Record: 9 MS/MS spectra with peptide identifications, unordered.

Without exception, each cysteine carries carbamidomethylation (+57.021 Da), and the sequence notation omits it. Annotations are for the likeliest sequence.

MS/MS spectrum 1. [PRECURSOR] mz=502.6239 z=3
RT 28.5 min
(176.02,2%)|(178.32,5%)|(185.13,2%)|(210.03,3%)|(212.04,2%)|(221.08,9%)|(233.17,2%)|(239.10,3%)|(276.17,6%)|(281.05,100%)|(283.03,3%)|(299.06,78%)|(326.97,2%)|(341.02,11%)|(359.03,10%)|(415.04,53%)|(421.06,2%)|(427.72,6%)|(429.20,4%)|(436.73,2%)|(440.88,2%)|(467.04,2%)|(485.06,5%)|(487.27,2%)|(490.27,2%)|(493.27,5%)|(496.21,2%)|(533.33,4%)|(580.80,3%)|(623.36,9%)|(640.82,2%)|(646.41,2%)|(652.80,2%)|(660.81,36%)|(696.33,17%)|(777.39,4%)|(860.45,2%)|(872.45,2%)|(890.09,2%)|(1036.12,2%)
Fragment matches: 233.17 -> a2 | 487.27 -> b8^2+ | 533.33 -> y5 | 623.36 -> y11^2+ | 646.41 -> y6 | 860.45 -> b7
Candidate: FIDKDQIIIATTK
Est. probability: 90%

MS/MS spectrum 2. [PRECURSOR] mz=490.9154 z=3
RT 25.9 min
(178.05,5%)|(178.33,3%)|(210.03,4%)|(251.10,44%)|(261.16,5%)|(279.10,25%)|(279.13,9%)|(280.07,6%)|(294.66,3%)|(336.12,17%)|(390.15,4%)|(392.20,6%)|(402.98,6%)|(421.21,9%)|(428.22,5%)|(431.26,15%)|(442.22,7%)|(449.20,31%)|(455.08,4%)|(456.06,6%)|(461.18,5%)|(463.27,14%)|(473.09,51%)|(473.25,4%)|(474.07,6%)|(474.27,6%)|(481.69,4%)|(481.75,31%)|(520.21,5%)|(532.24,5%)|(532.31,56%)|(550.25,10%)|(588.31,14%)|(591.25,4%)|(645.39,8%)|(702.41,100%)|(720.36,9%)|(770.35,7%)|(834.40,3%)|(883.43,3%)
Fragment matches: 294.66 -> y5^2+ | 442.22 -> b8^2+ | 474.27 -> y4 | 588.31 -> y5 | 770.35 -> b7 | 883.43 -> b8
Candidate: FIHGEDALNDAIR
Est. probability: 90%

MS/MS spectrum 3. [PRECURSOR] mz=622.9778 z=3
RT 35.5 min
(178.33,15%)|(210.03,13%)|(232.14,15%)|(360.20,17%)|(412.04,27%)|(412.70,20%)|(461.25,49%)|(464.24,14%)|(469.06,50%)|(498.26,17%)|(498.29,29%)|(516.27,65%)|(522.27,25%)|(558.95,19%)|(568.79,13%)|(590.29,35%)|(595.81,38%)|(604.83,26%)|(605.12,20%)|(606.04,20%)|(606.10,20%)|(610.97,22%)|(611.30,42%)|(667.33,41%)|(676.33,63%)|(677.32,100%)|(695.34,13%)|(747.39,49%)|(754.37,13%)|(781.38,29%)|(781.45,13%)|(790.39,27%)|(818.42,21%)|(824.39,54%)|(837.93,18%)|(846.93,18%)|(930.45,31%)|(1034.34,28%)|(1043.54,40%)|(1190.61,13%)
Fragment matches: 232.14 -> y2 | 360.20 -> y3 | 412.70 -> y7^2+ | 461.25 -> y4 | 498.26 -> b5-H2O | 516.27 -> b5 | 568.79 -> y10^2+ | 590.29 -> y5 | 667.33 -> y12-H2O^2+ | 676.33 -> y12^2+ | 677.32 -> y6 | 781.38 -> y14-H2O^2+ | 790.39 -> y14^2+ | 824.39 -> y7 | 837.93 -> y15-H2O^2+ | 846.93 -> y15^2+ | 930.45 -> b9 | 1043.54 -> b10 | 1190.61 -> b11
Candidate: SSIDITNAQLFSETQGR
Est. probability: 99%

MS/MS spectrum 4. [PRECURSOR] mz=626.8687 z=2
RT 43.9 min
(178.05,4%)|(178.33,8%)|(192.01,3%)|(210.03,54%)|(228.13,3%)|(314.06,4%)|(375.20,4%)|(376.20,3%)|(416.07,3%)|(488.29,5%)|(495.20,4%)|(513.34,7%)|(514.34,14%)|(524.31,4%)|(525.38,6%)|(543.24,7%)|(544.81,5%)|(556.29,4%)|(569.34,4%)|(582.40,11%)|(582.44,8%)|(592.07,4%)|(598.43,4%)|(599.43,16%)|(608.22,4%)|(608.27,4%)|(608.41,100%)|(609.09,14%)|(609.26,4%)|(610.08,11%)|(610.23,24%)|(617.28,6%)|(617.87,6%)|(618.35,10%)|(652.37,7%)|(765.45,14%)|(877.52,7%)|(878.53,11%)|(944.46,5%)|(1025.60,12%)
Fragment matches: 228.13 -> b2 | 375.20 -> b3 | 488.29 -> b4 | 524.31 -> y4 | 617.87 -> p-H2O^2+ | 618.35 -> p-NH3^2+ | 652.37 -> y5 | 765.45 -> y6 | 878.53 -> y7 | 1025.60 -> y8
Candidate: INFLLQTYLK
Est. probability: 99%

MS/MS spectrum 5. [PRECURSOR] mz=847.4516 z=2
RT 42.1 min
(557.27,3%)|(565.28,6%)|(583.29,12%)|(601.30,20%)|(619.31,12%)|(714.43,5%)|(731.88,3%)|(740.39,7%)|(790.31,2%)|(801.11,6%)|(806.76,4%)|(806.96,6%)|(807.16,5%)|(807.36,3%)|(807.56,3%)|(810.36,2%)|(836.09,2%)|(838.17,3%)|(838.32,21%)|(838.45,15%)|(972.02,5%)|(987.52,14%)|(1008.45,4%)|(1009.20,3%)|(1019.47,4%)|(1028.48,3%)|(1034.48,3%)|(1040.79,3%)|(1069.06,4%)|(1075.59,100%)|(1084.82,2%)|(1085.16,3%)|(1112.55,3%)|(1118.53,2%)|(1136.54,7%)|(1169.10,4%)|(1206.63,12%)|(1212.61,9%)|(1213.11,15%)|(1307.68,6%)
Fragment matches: 601.30 -> b6-H2O | 619.31 -> b6 | 714.43 -> y7 | 740.39 -> y14^2+ | 838.45 -> p-H2O^2+ | 1075.59 -> y10 | 1206.63 -> y11 | 1307.68 -> y12
Candidate: TLTATMPTYLNALAGR
Est. probability: 90%

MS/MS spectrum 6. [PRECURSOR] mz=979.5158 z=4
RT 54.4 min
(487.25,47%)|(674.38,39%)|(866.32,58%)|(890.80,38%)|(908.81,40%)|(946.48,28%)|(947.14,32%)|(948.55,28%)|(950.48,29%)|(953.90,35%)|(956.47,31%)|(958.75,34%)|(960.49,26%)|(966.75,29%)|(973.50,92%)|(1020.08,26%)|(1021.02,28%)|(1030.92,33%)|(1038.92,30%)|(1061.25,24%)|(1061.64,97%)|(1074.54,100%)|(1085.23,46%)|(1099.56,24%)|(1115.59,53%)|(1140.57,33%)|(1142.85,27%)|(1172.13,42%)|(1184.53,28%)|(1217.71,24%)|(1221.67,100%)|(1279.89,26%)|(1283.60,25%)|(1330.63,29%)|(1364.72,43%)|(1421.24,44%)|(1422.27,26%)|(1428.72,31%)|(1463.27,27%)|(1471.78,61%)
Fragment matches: 487.25 -> y9^2+ | 674.38 -> y6 | 948.55 -> b9 | 956.47 -> y9-NH3 | 973.50 -> y9 | 1061.64 -> b10 | 1074.54 -> y10 | 1099.56 -> y21-NH3^2+ | 1115.59 -> b21^2+ | 1172.13 -> b22^2+ | 1221.67 -> b23^2+ | 1364.72 -> b26^2+ | 1421.24 -> b27^2+ | 1463.27 -> b28-NH3^2+ | 1471.78 -> b28^2+
Candidate: VLSHILGVELPNPSMIDESVVIVGNDLTPSDTAQLNK
Est. probability: 90%

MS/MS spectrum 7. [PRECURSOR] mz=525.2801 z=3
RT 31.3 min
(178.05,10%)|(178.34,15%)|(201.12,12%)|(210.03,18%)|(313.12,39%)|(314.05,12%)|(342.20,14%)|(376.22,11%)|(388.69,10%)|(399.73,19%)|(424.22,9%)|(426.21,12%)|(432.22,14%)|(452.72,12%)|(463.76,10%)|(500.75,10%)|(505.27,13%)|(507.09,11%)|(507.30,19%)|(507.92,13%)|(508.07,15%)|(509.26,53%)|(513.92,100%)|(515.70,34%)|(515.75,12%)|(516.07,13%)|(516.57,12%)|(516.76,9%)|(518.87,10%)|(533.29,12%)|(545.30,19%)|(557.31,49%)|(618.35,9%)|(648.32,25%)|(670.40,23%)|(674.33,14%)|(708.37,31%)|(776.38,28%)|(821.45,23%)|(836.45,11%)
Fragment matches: 388.69 -> y7^2+ | 426.21 -> b4-H2O | 452.72 -> y8^2+ | 500.75 -> y9-NH3^2+ | 509.26 -> y9^2+ | 533.29 -> y5 | 557.31 -> b5 | 648.32 -> y6 | 670.40 -> b6 | 674.33 -> y12^2+ | 776.38 -> y7
Candidate: IICGILQQDSGEIK
Est. probability: 90%

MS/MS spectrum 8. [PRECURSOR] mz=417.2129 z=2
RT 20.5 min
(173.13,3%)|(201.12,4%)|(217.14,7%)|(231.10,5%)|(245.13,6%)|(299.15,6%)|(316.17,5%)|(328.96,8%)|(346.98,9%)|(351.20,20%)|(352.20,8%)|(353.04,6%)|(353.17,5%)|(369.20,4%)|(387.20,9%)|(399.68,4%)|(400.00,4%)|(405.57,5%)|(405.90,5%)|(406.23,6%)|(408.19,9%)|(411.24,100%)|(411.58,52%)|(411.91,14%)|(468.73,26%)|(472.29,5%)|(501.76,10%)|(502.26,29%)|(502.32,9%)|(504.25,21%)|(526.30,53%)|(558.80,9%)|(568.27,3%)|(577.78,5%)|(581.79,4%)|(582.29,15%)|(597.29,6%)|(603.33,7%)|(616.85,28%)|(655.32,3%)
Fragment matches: 231.10 -> b2 | 472.29 -> y4 | 603.33 -> y5
Candidate: TEMPSLR
Est. probability: 85%

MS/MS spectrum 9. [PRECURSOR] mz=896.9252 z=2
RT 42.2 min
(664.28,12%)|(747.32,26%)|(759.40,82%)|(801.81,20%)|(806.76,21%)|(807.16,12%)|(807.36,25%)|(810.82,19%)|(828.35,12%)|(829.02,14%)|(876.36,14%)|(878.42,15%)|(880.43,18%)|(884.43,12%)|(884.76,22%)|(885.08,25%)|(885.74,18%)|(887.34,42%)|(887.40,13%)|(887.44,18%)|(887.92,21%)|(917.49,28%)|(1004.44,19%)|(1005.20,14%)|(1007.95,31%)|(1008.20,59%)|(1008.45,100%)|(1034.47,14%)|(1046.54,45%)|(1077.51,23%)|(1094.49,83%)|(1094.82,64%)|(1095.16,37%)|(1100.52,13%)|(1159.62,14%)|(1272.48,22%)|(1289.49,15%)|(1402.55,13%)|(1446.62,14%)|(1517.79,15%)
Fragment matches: 747.32 -> b6 | 759.40 -> y14^2+ | 876.36 -> b7 | 887.92 -> p-H2O^2+ | 917.49 -> y9 | 1046.54 -> y10 | 1159.62 -> y11 | 1446.62 -> b13 | 1517.79 -> y14
Candidate: DCPFNIEGGDELVLSK
Est. probability: 90%

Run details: The sample was prepared from Staphylococcus aureus. Recorded for this sample: strain: USA300 JE2; material: cells; medium: tryptic soy agar with 100 mM MgCl2; time: 24 h growth; extract: streptavidin enrichment of probe-labelled proteins. Enzyme: trypsin. Setup: LTQ Orbitrap, CID.